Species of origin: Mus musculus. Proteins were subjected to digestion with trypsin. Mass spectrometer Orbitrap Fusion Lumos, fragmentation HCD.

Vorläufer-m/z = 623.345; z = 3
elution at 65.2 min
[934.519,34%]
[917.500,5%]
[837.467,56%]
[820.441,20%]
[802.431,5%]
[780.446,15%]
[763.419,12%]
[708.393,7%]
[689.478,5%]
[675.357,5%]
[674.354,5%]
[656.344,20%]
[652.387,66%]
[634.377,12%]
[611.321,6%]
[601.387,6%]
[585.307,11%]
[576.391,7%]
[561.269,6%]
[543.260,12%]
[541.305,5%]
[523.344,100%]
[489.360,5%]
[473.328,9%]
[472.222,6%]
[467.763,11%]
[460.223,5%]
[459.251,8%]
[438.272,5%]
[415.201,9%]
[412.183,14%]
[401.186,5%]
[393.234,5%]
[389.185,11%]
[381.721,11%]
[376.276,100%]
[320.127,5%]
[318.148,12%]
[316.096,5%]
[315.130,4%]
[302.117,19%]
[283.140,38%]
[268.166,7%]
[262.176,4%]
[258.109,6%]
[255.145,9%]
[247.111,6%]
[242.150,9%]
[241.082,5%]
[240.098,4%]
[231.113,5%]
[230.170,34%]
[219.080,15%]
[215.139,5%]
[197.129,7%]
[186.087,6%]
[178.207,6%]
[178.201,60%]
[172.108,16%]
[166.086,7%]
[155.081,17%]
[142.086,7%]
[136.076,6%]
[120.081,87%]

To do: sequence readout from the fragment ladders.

Charge 3+ and m/z 623.345 put the neutral mass of the precursor at 1867.013 Da.

Reading from the C-terminal end, the y series starts at water plus a proton (19.018):
y1 376.276: +357.258 = K(+229.16)
y2 523.344: +147.068 = F
y3 652.387: +129.043 = E
y4 780.446: +128.059 = Q
y5 837.467: +57.021 = G
Gap from the last y ion to MH+: 1030.55 = unidentified residues

The b series is read from the N-terminus and starts from a proton (1.007):
b 242.150: +241.143 = maybe L/I + Q; order not shown
b 389.185: +147.035 = M(+15.99)
b 460.223: +71.038 = A
b 561.269: +101.046 = T
b 674.354: +113.085 = L/I

b 674.354 plus y 837.467 differs from the neutral mass plus two protons by 357.21 = unidentified residues

The steps fix <241.143>M[+15.9949]ATL<357.21>GQEFK[+229.1629], where a mass stands for residues that they leave open. Any L could be I.

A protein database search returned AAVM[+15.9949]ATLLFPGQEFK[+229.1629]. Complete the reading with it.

AAV accounts for the 241.143 gap (calc. 241.143).
LFP accounts for the 357.21 gap (calc. 357.205).
Whole peptide: calculated 1867.012 Da, measured 1867.013.

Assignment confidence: secure
Peaks accounted for: {"y1": 376.276, "y2": 523.344, "y2²⁺": 262.176, "y3": 652.387, "y4": 780.446, "y5": 837.467, "y6²⁺": 467.763, "b3": 242.150, "b4": 389.185, "b5": 460.223, "b6": 561.269, "b7": 674.354, "y3-H2O": 634.377, "y4-NH3": 763.419, "y4-H2O²⁺": 381.721, "y5-NH3": 820.441, "y6-NH3": 917.500, "y6-NH3²⁺": 459.251, "b6-H2O": 543.260, "b7-H2O": 656.344, "precursor²⁺": 934.519, "int PG": 155.081, "int GQ": 186.087, "int TL-H2O": 197.129, "int TL": 215.139, "int M[+15.9949]A": 219.080, "int QE-H2O": 240.098, "int VM[+15.9949]": 247.111, "int QE": 258.109, "int PGQ": 283.140, "int M[+15.9949]AT-H2O": 302.117, "int GQE": 315.130, "int AVM[+15.9949]": 318.148, "int M[+15.9949]AT": 320.127, "int PGQE": 412.183, "imm F": 120.081, "whole tag": 230.170}